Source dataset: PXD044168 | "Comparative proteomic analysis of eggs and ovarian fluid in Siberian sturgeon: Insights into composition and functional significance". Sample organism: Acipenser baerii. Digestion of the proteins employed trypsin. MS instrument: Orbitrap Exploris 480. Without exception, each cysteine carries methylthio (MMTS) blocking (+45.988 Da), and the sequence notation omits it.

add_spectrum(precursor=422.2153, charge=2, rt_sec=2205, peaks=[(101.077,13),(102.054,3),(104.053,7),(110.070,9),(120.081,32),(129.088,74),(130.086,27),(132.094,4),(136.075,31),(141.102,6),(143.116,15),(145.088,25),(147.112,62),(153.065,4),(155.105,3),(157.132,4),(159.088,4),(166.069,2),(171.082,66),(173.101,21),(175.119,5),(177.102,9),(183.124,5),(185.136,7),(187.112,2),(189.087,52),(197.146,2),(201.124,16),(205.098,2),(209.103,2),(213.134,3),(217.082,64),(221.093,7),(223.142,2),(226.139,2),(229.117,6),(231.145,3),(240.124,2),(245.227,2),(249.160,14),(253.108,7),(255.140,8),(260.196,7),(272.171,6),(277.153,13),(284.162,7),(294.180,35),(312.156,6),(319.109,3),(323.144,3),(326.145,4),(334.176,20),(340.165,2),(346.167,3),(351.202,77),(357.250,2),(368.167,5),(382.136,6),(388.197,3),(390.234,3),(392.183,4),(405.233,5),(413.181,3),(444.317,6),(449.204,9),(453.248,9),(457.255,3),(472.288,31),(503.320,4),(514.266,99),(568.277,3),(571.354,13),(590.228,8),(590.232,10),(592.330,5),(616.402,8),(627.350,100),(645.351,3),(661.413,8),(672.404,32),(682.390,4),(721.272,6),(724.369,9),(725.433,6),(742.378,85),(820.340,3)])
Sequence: TDLYGFK
Assignment confidence: confident, 99%
Calculated monoisotopic mass: 842.4174 Da
Error: -1.6 ppm
Bond coverage: 6 of 6
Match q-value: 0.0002
Observed mass: 842.416 Da
Order taken from the database: none
Fragment ions: 120.081 immonium F, 130.086 y1-NH3, 136.075 immonium Y, 147.112 y1, 177.102 internal GF-CO, 189.087 a2, 201.124 internal DL-CO, 205.098 internal GF, 217.082 b2, 221.093 internal YG, 229.117 internal DL, 277.153 y2-NH3, 294.180 y2, 312.156 b3-H2O, 334.176 y3-NH3, 351.202 y3, 392.183 internal DLY, 449.204 internal DLYG, 514.266 y4, 627.350 y5, 724.369 y6-H2O, 742.378 y6